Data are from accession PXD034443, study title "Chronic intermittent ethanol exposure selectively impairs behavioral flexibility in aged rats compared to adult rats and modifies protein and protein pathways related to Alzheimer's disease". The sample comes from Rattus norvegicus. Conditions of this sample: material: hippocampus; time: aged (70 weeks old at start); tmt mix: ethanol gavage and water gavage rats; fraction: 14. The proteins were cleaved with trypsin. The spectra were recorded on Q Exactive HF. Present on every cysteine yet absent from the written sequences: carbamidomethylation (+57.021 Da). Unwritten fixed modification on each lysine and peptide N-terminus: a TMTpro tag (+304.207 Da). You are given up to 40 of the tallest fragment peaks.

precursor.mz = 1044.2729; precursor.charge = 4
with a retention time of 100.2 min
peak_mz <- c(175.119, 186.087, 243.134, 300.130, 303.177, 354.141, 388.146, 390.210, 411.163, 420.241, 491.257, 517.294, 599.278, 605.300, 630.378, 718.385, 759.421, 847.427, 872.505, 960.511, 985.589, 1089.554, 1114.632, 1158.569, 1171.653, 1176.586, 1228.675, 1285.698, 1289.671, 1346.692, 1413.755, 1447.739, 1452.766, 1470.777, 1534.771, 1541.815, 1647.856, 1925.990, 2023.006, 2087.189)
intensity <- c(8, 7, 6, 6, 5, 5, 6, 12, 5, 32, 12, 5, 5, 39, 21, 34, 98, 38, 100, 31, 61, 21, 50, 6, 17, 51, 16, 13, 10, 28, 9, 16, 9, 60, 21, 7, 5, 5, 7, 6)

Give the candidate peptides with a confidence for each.
- DPLELLEGGGQGAGGAQADVGSQDLSTGLSELEINTSQR [99%]

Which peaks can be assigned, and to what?
872.51 is b5, 759.42 is b4, 985.59 is b6, 1470.78 is b12, 1176.59 is y10, 1114.63 is b7, 605.30 is y5, 847.43 is y7, 718.39 is y6, 420.24 is b1, 960.51 is y8, 1346.69 is y12, 1089.55 is y9, 1534.77 is y14, 630.38 is b3, 1171.65 is b8, 1447.74 is y13, 1228.68 is b9, 1285.70 is b10, 491.26 is y4, 390.21 is y3, 1289.67 is y11, 1413.76 is b11, 1452.77 is b12-H2O, 175.12 is y1, 2023.01 is b19-H2O, 186.09 is int(GQ), 1541.82 is b13, 243.13 is int(LE), 300.13 is int(GGGQ), 1158.57 is y10-H2O, 388.15 is int(GSQD), 1647.86 is y15, 517.29 is b2, 1925.99 is b18, 303.18 is y2